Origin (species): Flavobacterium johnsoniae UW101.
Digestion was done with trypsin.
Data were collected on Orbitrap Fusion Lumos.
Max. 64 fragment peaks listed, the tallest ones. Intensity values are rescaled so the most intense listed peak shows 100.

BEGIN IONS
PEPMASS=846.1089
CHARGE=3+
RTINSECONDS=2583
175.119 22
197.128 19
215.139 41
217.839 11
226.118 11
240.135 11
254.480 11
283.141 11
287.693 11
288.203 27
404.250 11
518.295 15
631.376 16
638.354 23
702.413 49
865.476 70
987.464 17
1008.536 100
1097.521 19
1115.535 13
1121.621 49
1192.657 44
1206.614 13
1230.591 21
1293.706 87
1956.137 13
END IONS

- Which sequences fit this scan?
  ELGDKLTDDQKTAIE[Methyl]YALTELR
Confidence in the match: 0.90

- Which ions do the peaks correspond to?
  y(1) at 175.12, y(2) at 288.20, y(4) at 518.30, y(5) at 631.38, y(6) at 702.41, y(7) at 865.48, y(8) at 1008.54, y(9) at 1121.62, y(10) at 1192.66, y(11) at 1293.71, b(9) at 987.46, b(6)-H2O at 638.35, b(10)-H2O at 1097.52, a(2) at 215.14